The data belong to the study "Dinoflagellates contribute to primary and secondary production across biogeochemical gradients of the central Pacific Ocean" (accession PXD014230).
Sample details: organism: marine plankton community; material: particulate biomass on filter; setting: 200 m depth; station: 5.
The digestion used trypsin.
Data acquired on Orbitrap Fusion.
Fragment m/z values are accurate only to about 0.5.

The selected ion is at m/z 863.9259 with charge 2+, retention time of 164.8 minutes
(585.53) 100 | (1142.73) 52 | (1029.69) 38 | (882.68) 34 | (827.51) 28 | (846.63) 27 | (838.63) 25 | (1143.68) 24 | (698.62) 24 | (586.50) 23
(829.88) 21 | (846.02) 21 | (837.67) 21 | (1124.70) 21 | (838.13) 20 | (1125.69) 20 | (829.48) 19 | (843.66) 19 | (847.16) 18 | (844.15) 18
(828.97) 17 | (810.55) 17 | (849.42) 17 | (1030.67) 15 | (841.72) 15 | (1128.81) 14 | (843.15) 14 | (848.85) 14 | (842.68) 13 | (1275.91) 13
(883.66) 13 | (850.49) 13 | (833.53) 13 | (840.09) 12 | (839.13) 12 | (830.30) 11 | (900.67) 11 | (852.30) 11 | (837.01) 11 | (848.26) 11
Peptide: NSSYFVEW(ox)IPNNIK (uncertain, 40%)
Peak assignments: 585.53 [y5], 698.62 [y6], 900.67 [y7], 1029.69 [y8], 1128.81 [y9], 1275.91 [y10], 827.51 [b7], 1142.73 [b9], 810.55 [b7-NH3], 1124.70 [b9-H2O], 586.50 [y5 isotope], 1030.67 [y8 isotope], 1143.68 [b9 isotope]